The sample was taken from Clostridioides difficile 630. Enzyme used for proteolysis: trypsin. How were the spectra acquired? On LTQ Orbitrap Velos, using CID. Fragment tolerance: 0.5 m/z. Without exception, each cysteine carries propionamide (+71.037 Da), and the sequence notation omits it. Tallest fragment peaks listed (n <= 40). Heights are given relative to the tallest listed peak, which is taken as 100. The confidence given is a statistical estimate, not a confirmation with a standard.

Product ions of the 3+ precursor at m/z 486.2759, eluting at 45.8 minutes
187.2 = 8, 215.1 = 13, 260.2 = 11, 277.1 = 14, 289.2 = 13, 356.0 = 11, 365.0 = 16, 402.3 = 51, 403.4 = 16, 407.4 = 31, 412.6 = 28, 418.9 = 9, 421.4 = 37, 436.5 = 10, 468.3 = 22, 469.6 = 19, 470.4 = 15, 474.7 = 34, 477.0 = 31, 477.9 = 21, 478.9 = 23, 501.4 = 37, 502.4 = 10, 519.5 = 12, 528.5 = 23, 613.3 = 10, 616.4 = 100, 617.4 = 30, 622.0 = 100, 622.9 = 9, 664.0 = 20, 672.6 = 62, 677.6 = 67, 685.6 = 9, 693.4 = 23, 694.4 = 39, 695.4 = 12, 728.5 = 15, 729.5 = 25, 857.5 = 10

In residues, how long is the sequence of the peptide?
Length: 12 residues.

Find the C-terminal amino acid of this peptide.
Arginine (R).

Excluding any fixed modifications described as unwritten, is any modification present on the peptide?
No modification to report.

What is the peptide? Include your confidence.
LTKEQQLDVINR
Chance of being right: 0.99
Not ruled out: n/a

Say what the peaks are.
187.2 -> a2, 215.1 -> b2, 289.2 -> y2, 365.0 -> b6++ or y6++, 402.3 -> y3, 403.4 -> y3 isotope, 421.4 -> b7++, 478.9 -> b8++, 501.4 -> y4, 502.4 -> y4 isotope, 519.5 -> b9-H2O++, 528.5 -> b9++, 616.4 -> y5, 617.4 -> y5 isotope, 622.0 -> y10++, 672.6 -> y11++, 728.5 -> b6, 729.5 -> y6, 857.5 -> y7